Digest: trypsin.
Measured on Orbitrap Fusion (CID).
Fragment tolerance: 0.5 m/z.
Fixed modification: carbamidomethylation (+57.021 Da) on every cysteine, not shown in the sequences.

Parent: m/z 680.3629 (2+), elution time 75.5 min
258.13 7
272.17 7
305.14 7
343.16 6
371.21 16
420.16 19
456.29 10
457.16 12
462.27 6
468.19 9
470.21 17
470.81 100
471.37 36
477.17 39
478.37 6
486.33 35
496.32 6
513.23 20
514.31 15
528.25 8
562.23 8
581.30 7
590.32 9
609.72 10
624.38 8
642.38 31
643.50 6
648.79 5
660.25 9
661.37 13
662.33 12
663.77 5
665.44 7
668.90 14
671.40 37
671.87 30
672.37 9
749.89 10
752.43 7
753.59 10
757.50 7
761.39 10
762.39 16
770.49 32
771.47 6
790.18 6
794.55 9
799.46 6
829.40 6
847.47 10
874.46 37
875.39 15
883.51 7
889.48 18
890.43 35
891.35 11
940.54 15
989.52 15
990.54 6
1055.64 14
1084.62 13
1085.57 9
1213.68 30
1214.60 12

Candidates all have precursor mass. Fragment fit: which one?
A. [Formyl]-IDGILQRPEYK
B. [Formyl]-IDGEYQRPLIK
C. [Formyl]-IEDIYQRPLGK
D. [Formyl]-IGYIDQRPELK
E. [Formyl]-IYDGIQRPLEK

E fits best. Ion matches (b and y): 2 for A, 4 for B, 4 for C, 8 for D and 16 for E.

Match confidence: good
What each peak is:
  258.13 y2-H2O
  305.14 b2
  371.21 y3-H2O
  420.16 b3
  470.81 y8(2+)
  477.17 b4
  486.33 y4
  528.25 y9(2+)
  590.32 b5
  624.38 y5-H2O
  642.38 y5
  643.50 y5 M+1
  671.40 p-H2O(2+)
  752.43 y6-H2O
  770.49 y6
  771.47 y6 M+1
  874.46 b7
  875.39 b7 M+1
  883.51 y7
  940.54 y8
  1055.64 y9
  1084.62 b9
  1085.57 b9 M+1
  1213.68 b10
  1214.60 b10 M+1